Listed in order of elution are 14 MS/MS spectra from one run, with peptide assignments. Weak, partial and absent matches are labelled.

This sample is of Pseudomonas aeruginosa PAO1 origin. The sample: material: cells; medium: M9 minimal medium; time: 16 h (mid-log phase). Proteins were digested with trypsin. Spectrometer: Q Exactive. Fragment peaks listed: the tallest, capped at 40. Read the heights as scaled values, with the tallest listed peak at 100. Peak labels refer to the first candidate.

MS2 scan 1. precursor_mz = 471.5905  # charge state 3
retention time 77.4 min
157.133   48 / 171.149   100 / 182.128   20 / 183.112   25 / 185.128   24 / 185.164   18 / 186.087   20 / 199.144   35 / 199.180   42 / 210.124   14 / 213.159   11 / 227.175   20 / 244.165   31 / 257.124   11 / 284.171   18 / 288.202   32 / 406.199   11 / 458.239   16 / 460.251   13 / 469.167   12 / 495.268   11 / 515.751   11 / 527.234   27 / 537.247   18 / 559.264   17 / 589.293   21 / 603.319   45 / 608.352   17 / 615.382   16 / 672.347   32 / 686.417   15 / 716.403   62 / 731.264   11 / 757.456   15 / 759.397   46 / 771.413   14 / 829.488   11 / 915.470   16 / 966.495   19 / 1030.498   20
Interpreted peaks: 171.149 = a2; 199.144 = b2; 284.171 = y2; 458.239 = y8++; 495.268 = y4-CH4SO; 515.751 = y9++; 559.264 = y4; 608.352 = y5-CH4SO; 672.347 = y5; 771.413 = y6; 915.470 = y8; 966.495 = y9-CH4SO; 1030.498 = y9
Top candidate: VVLADGSVLM(ox)QHK
Confidence in the match: 99%
Explained intensity: 34% | Precursor neutral mass: 1411.750 Da

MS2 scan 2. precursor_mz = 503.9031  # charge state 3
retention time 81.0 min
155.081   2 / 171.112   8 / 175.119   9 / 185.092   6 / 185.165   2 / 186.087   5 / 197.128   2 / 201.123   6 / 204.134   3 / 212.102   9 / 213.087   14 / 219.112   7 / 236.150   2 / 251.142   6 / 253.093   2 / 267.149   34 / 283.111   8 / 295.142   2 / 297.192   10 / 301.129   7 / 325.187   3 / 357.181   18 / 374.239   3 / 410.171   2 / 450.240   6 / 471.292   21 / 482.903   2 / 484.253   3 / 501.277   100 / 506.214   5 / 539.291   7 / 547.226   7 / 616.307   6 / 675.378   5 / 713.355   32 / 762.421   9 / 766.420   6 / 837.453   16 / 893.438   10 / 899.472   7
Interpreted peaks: 236.150 = y5++; 283.111 = a2; 374.239 = y4; 410.171 = b3-CH4SO; 450.240 = y9++; 471.292 = y5; 547.226 = b4-CH4SO; 675.378 = y7; 762.421 = y8; 899.472 = y9
Top candidate: M(ox)YYHHSGFPGGIK
Confidence in the match: 90%
Explained intensity: 17% | Precursor neutral mass: 1508.687 Da

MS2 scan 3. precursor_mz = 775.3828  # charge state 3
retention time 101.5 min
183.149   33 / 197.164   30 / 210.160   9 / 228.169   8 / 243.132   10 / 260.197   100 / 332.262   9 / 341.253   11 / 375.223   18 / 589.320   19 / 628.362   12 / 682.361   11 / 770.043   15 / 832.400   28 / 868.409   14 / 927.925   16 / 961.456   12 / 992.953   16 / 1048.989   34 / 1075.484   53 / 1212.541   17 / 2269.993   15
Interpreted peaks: 210.160 = b2-H2O; 228.169 = b2; 243.132 = internal LE; 260.197 = y2; 341.253 = b3; 375.223 = y3; 589.320 = y5; 628.362 = b6; 682.361 = b13++; 832.400 = y8; 868.409 = b17++; 927.925 = y18++; 961.456 = y9; 1048.989 = y20++; 1075.484 = y10; 1212.541 = y11
Top candidate: KVLESAVANAEHNEGADVDDLK
Confidence in the match: 99%
Explained intensity: 76% | Precursor neutral mass: 2323.127 Da

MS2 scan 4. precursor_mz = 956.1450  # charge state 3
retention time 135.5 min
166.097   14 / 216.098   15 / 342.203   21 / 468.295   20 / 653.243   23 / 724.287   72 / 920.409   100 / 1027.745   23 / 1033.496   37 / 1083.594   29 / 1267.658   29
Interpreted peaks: 216.098 = internal NT; 342.203 = internal ILD; 468.295 = y4; 653.243 = b6; 724.287 = b7; 920.409 = b9; 1033.496 = b10; 1267.658 = y13-NH3
Top candidate: DAEAHEAPVILDSYANTSSAGSVIALHK
Confidence in the match: 60%
Other candidates: other [40%]
Precursor neutral mass: 2865.413 Da

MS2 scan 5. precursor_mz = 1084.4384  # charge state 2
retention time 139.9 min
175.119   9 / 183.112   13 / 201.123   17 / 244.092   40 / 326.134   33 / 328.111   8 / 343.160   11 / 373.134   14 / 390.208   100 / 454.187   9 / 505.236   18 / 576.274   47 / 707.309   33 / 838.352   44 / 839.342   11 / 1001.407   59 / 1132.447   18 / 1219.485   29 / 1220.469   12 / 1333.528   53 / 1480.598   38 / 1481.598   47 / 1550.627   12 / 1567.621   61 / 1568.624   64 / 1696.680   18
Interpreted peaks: 175.119 = y1; 201.123 = a2; 244.092 = internal DQ; 326.134 = b3-H2O; 343.160 = internal VDQ; 373.134 = internal DQE; 390.208 = y4; 454.187 = b4-H2O; 505.236 = y5; 576.274 = y6; 707.309 = y7; 838.352 = y8; 1001.407 = y9; 1132.447 = y10; 1219.485 = y11; 1333.528 = y12; 1480.598 = y13; 1481.598 = y13 M+1; 1567.621 = y14; 1568.624 = y14 M+1; 1696.680 = y15
Top candidate: EVDQESFNSMYMMADSGAR
Confidence in the match: 99%
Explained intensity: 93% | Precursor neutral mass: 2166.862 Da

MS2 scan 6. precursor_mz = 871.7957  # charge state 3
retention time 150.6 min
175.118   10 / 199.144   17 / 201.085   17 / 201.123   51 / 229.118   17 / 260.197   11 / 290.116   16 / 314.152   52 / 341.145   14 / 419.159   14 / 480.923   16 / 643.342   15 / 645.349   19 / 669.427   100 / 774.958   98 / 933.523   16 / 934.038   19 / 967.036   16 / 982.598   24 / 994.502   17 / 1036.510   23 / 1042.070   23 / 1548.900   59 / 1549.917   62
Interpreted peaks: 201.085 = internal AE; 201.123 = b2; 229.118 = internal DL; 260.197 = y2; 290.116 = internal SMA; 314.152 = b3-H2O; 341.145 = internal PQD; 419.159 = internal SMAE; 669.427 = y7; 774.958 = y15++; 933.523 = y18++; 982.598 = y10; 1548.900 = y15; 1549.917 = y15 M+1
Top candidate: LSMAESEGLM(ox)PQDLINAKPVAAAIK
Confidence in the match: 90%
Explained intensity: 76% | Precursor neutral mass: 2612.365 Da

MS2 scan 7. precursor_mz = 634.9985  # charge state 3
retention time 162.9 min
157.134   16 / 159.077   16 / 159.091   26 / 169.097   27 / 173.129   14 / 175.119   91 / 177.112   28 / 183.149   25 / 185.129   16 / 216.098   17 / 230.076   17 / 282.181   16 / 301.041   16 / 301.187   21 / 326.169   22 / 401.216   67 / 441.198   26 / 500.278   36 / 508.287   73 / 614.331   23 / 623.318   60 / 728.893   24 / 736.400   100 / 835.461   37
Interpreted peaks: 157.134 = a2; 159.077 = internal AS; 175.119 = y1; 185.129 = b2; 326.169 = internal DLP; 441.198 = internal PIDD; 500.278 = b5; 508.287 = y4; 623.318 = y5; 736.400 = y6; 835.461 = y7
Top candidate: IASDLPIDDQVLDYAVR
Confidence in the match: 45%
Other candidates: IASDLPLDDQVLDYAVR [45%]
Mass alone cannot separate the I and L versions.
Precursor neutral mass: 1901.974 Da

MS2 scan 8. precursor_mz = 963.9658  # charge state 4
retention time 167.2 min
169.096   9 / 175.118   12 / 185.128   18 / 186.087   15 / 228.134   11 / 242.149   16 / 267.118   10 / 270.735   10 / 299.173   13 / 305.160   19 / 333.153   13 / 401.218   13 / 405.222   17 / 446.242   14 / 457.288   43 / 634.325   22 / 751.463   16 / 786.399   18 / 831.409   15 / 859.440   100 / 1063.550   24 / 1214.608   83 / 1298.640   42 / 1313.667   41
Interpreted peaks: 175.118 = y1; 185.128 = internal AI; 186.087 = b3; 228.134 = internal LN; 299.173 = internal NAI; 305.160 = a4; 333.153 = b4; 446.242 = b5; 457.288 = y4; 1063.550 = y22++; 1214.608 = y12; 1313.667 = y13
Top candidate: GAGFLLNDEM(ox)DDFSAKPGVANAFGVVGSDANAIEPGKR
Confidence in the match: 60%
Other candidates: other [40%]
Precursor neutral mass: 3851.834 Da

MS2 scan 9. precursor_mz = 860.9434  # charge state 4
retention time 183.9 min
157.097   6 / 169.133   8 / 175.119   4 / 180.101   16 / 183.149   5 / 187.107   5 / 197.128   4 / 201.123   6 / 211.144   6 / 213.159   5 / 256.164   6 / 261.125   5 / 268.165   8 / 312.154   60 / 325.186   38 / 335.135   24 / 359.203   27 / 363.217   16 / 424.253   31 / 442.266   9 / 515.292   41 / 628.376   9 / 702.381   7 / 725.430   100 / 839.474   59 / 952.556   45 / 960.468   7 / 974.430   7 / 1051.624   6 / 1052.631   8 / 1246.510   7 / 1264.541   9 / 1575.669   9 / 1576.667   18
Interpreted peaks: 157.097 = b2; 169.133 = internal PV-CO; 175.119 = y1; 183.149 = internal PL-CO; 187.107 = internal VS; 197.128 = internal PV; 211.144 = internal PL; 213.159 = internal VI; 256.164 = b3; 261.125 = internal IM(ox); 268.165 = internal PLG; 312.154 = internal PVD; 325.186 = b4-H2O; 359.203 = y3; 363.217 = y7++; 424.253 = b5-H2O; 442.266 = b5; 515.292 = y5; 628.376 = y6; 702.381 = b7; 725.430 = y7; 839.474 = y8; 952.556 = y9; 1051.624 = y10; 1052.631 = y10 M+1
Top candidate: GVVSVIM(ox)PVEDMPHDANGTPVDIVLNPLGVPSR
Confidence in the match: 75%
Other candidates: GVVSVIMPVEDM(ox)PHDANGTPVDIVLNPLGVPSR [10%]
Positional isomers that this scan does not fully resolve.
Precursor neutral mass: 3439.744 Da

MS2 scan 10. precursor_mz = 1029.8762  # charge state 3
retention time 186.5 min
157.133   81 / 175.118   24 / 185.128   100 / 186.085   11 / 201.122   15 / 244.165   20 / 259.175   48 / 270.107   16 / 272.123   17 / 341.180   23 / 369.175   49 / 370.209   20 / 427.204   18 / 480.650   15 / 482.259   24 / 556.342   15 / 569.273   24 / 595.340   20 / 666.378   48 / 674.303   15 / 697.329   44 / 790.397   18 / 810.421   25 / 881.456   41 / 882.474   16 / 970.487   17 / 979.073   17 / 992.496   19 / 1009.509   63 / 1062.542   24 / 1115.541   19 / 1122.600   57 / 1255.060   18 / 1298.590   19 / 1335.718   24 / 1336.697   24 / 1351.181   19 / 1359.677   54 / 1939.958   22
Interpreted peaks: 157.133 = a2; 175.118 = y1; 185.128 = b2; 201.122 = internal IS; 270.107 = internal PGD; 272.123 = internal GDV; 369.175 = internal PGDV; 370.209 = b4; 427.204 = y3; 482.259 = internal PGDVL; 569.273 = y5; 595.340 = internal PGDVLL; 697.329 = y6; 810.421 = y7; 881.456 = y8; 970.487 = y19++; 992.496 = y9-NH3; 1009.509 = y9; 1062.542 = y21++; 1122.600 = y10; 1335.718 = y12; 1351.181 = y27-NH3++; 1939.958 = y19
Top candidate: ALGQPGDVLLAISTSGNSANVIQAIQAAHDR
Confidence in the match: 90%
Explained intensity: 67% | Precursor neutral mass: 3086.607 Da

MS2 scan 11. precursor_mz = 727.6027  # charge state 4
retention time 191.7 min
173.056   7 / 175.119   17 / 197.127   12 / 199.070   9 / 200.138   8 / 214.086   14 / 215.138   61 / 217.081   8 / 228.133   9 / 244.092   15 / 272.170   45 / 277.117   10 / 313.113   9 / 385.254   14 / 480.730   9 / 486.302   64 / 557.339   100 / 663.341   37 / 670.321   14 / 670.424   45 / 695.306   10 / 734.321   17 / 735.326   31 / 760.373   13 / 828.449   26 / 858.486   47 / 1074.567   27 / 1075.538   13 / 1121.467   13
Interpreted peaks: 173.056 = internal GD; 175.119 = y1; 197.127 = internal IT-H2O; 199.070 = internal SE-H2O; 215.138 = internal IT; 217.081 = internal SE; 244.092 = internal AGD; 272.170 = y2; 385.254 = y3; 486.302 = y4; 557.339 = y5; 670.321 = b7-CH4SO; 670.424 = y6; 734.321 = b7; 858.486 = y8; 1074.567 = y10; 1121.467 = b11
Top candidate: FM(ox)GPEGVGNSEITAIAGDASEGMLATLPR
Confidence in the match: 90%
Explained intensity: 73% | Precursor neutral mass: 2906.382 Da

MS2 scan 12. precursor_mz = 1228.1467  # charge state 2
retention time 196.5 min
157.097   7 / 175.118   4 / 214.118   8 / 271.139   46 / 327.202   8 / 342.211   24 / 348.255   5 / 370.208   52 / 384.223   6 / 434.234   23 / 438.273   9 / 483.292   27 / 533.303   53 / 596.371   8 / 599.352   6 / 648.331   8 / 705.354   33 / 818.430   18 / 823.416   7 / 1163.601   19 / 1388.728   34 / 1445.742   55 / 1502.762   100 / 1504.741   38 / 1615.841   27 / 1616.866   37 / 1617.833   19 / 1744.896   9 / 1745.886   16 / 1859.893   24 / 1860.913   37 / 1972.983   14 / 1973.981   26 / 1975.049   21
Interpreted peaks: 157.097 = b2; 175.118 = y1; 214.118 = internal VN; 271.139 = b3; 327.202 = internal NVI; 342.211 = a4; 370.208 = b4; 434.234 = y4; 483.292 = b5; 533.303 = y5; 596.371 = b6; 648.331 = y6; 705.354 = y7; 818.430 = y8; 823.416 = b8-NH3; 1163.601 = y11; 1388.728 = y13; 1445.742 = y14; 1502.762 = y15; 1615.841 = y16; 1744.896 = y17; 1745.886 = y17 M+1; 1859.893 = y18; 1972.983 = y19; 1973.981 = y19 M+1
Top candidate: GVNVILDELGGPQMTLLGDVSATR
Confidence in the match: 99%
Explained intensity: 79% | Precursor neutral mass: 2454.279 Da

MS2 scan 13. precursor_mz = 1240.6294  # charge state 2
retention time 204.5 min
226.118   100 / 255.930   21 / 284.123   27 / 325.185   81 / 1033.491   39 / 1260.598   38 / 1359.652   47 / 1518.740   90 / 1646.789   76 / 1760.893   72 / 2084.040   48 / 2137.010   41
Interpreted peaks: 284.123 = b3; 325.185 = internal PQV; 1260.598 = y11; 1646.789 = y15; 2084.040 = y19
Top candidate: ADPLPQVLESAVLDLEENSDVAR
Confidence in the match: 60%
Other candidates: other [40%]
Precursor neutral mass: 2479.244 Da

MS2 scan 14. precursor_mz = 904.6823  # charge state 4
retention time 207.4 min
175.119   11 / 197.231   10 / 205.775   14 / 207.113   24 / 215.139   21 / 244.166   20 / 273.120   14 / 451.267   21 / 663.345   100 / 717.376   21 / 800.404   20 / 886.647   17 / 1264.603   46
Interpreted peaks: 175.119 = y1; 215.139 = a2; 451.267 = y3; 663.345 = y5; 800.404 = y6; 1264.603 = y10
Top candidate: ELGIEHGLMTTIHAYTNDQNLSDVYHPDLYR
Confidence in the match: 60%
Other candidates: other [40%]
Precursor neutral mass: 3614.700 Da